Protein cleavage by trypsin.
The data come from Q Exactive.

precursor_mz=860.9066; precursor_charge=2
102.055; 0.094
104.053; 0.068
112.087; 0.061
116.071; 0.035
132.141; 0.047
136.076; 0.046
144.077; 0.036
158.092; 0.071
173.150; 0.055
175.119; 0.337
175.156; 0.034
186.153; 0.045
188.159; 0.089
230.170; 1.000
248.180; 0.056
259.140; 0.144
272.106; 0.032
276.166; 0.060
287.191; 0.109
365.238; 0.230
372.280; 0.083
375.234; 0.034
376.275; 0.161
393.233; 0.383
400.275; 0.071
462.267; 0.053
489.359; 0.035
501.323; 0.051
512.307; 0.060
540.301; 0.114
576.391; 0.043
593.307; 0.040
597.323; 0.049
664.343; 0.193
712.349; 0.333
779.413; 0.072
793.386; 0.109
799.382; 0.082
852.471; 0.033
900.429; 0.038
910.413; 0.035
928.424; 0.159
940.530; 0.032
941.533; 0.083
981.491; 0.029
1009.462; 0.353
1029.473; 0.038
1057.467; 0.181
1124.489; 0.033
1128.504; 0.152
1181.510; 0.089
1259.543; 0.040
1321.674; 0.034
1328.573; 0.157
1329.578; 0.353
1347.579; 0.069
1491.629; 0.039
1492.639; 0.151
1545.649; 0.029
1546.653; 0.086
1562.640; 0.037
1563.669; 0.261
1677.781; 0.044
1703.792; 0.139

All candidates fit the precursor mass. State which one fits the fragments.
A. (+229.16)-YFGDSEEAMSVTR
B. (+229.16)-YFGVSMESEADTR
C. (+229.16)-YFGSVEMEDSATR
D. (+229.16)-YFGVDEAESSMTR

Which one? A, (+229.16)-YFGDSEEAMSVTR. The matched b and y ions number 20 for A, 8 for B, 8 for C and 8 for D.

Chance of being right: 0.99
Peaks accounted for: {"175.119": "y1", "276.166": "y2", "375.234": "y3", "462.267": "y4", "593.307": "y5", "664.343": "y6", "793.386": "y7", "1009.462": "y9", "1124.489": "y10", "1181.510": "y11", "1328.573": "y12", "393.233": "b1", "540.301": "b2", "597.323": "b3", "712.349": "b4", "799.382": "b5", "928.424": "b6", "1057.467": "b7", "1128.504": "b8", "1259.543": "b9", "158.092": "y1-NH3", "259.140": "y2-NH3", "910.413": "b6-H2O", "365.238": "a1", "512.307": "a2", "900.429": "a6", "1029.473": "a7", "102.055": "imm. E", "104.053": "imm. M", "112.087": "imm. R-NH3", "136.076": "imm. Y", "230.170": "cleaved tag"}